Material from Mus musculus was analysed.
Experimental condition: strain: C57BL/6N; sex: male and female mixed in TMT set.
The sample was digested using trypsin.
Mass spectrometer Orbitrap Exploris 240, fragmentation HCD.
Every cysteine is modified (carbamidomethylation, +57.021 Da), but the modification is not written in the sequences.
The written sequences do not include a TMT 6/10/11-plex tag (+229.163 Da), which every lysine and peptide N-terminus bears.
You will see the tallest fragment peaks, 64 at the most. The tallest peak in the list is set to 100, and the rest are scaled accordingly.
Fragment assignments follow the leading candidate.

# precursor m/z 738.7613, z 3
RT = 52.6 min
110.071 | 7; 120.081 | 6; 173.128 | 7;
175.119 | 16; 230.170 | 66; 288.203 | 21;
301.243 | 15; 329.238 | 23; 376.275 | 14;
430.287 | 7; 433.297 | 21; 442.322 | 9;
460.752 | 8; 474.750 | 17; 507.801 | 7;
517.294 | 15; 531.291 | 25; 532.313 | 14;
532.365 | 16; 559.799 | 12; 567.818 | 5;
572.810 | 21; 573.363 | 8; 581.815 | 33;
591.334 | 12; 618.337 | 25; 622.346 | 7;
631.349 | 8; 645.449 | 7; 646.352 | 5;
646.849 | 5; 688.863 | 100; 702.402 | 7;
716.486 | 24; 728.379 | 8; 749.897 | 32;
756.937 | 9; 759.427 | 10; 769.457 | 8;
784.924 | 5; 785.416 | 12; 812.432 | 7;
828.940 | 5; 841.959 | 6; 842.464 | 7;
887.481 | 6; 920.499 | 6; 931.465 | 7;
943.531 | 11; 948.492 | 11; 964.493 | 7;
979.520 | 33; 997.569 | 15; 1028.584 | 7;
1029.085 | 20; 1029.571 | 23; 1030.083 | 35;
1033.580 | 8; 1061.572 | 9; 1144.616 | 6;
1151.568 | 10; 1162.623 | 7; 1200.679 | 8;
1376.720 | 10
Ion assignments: 230.170 (whole tag), 301.243 (a1), 329.238 (b1), 376.275 (y1), 433.297 (y2), 442.322 (b2), 507.801 (b7^2), 532.365 (y3), 573.363 (b3), 591.334 (b9-17^2), 645.449 (y4), 702.402 (b4), 716.486 (y5), 749.897 (b12^2), 756.937 (y13^2), 759.427 (b5), 785.416 (b13^2), 841.959 (b14^2), 842.464 (b14^2 M+1), 997.569 (b7-17), 1200.679 (y10)
First choice: VLMEGVRPSNADALVGK (secure, 99%)
Calculated mass: 2213.2608 Da
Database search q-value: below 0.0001
From protein: Complement C3 (C3, P01027)